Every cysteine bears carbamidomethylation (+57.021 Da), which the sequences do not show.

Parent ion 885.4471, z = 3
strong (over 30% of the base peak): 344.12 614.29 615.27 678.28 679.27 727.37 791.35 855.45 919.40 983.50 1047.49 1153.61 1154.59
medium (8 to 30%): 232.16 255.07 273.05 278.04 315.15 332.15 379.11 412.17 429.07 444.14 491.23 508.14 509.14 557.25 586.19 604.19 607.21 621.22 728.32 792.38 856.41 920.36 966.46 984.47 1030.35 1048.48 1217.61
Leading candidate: GSQAFLVSIYNEQGIQQIGLEM[Oxidation]GR
Posterior probability: 99%
Next best: none
Formula: C115H184N32O38S; Monoisotopic mass: 2653.3170 Da; Mass error: +0.9 ppm; Share of listed intensity explained: 48%; Bonds covered: 12 of 23; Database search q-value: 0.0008
Fragment annotation: 232.16 is y2; 379.11 is y3; 508.14 is y4; 621.22 is y5; 678.28 is y6; 791.35 is y7; 919.40 is y8; 1047.49 is y9; 1217.61 is y11; 273.05 is b3; 344.12 is b4; 491.23 is b5; 1030.35 is y9-NH3; 255.07 is b3-H2O; 586.19 is b6-H2O; 604.19 is b6 or y5-NH3; 679.27 is y6 13C; 792.38 is y7 13C; 920.36 is y8 13C

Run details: Proteins were digested with trypsin. Acquired with HCD fragmentation. Fragment tolerance: 0.5 m/z.